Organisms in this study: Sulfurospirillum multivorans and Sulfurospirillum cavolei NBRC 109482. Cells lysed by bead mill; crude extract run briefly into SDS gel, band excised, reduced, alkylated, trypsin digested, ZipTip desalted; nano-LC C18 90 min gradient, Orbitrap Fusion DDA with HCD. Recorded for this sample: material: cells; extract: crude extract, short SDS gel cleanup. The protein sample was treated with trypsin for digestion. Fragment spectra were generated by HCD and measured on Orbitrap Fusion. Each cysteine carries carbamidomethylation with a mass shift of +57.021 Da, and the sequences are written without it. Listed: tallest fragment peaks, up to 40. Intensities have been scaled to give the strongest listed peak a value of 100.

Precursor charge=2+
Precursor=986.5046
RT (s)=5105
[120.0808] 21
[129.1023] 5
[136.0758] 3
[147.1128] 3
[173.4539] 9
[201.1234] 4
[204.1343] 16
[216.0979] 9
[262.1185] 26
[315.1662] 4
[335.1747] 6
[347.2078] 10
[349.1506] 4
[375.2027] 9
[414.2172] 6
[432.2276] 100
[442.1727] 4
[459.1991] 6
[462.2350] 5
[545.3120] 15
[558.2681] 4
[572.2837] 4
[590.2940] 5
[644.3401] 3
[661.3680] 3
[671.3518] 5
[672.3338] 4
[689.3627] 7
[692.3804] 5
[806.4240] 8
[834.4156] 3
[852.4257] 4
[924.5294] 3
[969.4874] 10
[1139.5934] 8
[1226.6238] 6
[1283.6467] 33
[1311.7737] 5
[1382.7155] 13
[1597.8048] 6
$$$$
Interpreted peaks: 147.11 y1, 204.13 y2, 335.17 y3, 432.23 y4, 545.31 y5, 692.38 y6, 806.42 y7, 969.49 y8, 1139.59 y10, 1226.62 y11, 1283.65 y12, 1382.72 y13, 1597.80 y15, 262.12 b3, 375.20 b4, 462.24 b5, 590.29 b6, 689.36 b7, 129.10 y1-H2O, 414.22 y4-H2O, 572.28 b6-H2O, 671.35 b7-H2O, 672.33 b7-NH3, 347.21 a4, 661.37 a7, 201.12 int. IS, 216.10 int. SQ, 315.17 int. SQV, 120.08 F immonium, 136.08 Y immonium
Leading candidate: GGFISQVGSGLYNFLPMGK (99%)
Modifications: none; Formula: C91H138N22O25S; Calculated monoisotopic mass: 1970.9924 Da; Share of listed intensity explained: 89%; Backbone bonds with an ion: 15 of 18; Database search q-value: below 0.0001; Residues the ladder does not order: G1-F3, G10-L11